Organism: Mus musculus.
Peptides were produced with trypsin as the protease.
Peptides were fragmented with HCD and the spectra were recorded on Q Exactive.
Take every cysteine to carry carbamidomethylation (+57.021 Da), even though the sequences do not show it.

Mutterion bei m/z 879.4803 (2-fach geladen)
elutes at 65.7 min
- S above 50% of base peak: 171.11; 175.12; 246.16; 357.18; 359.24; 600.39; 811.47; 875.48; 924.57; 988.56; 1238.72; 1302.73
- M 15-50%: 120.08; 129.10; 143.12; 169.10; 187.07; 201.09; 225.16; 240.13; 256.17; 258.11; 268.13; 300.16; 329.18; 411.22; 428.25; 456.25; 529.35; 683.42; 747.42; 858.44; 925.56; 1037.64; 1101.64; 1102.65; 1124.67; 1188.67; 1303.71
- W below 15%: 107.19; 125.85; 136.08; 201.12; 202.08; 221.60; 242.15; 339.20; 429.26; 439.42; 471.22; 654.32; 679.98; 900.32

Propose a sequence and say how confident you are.
- VAEGVNSLLQM(+15.99)AGLLAR, probability 99%

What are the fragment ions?
357.18 (b4), 988.56 (y9), 875.48 (y8), 1238.72 (y12-CH4SO), 171.11 (b2), 1302.73 (y12), 600.39 (y6), 175.12 (y1), 359.24 (y3), 811.47 (y8-CH4SO), 246.16 (y2), 258.11 (int AEG), 428.25 (a5), 143.12 (a2), 747.42 (y7), 1037.64 (y10-CH4SO), 529.35 (y5), 329.18 (a4), 1188.67 (y11), 683.42 (y7-CH4SO), 456.25 (b5), 1102.65 (y10 M+1), 1101.64 (y10), 300.16 (b3), 187.07 (int EG), 201.09 (int AE), 858.44 (y8-NH3), 242.15 (int LQ), 201.12 (int SL), 202.08 (int NS)

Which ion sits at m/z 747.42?
What appears at m/z 747.42 is y7, namely the last 7 residues (MAGLLAR), charge 1+.

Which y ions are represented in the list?
y1, y2, y3, y5, y6, y7, y8, y9, y10, y11 and y12.